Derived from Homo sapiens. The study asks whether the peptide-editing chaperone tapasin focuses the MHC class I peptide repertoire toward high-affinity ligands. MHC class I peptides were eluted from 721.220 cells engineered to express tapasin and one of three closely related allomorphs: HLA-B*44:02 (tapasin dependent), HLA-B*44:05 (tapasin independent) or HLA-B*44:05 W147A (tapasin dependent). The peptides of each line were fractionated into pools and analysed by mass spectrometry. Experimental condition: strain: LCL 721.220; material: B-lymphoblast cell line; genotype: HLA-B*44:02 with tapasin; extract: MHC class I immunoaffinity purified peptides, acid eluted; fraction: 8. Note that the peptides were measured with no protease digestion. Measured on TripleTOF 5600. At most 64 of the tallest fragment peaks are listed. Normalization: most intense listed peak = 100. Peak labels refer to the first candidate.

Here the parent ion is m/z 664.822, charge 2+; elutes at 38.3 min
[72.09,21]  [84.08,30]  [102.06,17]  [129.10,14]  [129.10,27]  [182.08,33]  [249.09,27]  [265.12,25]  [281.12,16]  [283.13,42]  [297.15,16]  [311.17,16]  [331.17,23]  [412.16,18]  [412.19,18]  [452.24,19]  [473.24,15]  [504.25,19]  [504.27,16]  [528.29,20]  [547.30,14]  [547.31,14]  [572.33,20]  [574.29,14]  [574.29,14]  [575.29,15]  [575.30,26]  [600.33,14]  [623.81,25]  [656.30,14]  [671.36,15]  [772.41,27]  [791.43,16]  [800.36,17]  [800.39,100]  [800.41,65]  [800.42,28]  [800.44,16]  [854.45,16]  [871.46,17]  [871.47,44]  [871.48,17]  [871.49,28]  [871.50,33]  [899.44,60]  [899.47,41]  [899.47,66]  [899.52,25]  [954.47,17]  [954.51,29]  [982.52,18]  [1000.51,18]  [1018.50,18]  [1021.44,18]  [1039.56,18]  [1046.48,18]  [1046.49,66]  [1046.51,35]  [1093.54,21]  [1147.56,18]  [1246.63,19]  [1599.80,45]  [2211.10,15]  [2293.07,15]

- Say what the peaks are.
  182.08 [y_1 +Y] | 283.13 [y_2 +T] | 504.27 [b_4] | 575.30 [b_5 +A] | 800.41 [b_7 +PQ] | 899.47 [b_8 +V] | 1046.51 [b_9 +M(ox)] | 1147.56 [b_10 +T] | 574.29 [b_10++] | 265.12 [y_2-H2O] | 412.16 [y_3-H2O] | 547.30 [a_5] | 772.41 [a_7] | 871.49 [a_8] | 656.30 [p-NH3++]

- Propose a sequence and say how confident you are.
  AEFRAPQVM(ox)TY
Probability correct: 99%
Could also be: none found

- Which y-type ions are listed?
  y1 and y2.

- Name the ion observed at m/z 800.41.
  The ion b_7 gives the peak at m/z 800.41; it corresponds to the first 7 residues (AEFRAPQ), charge 1+.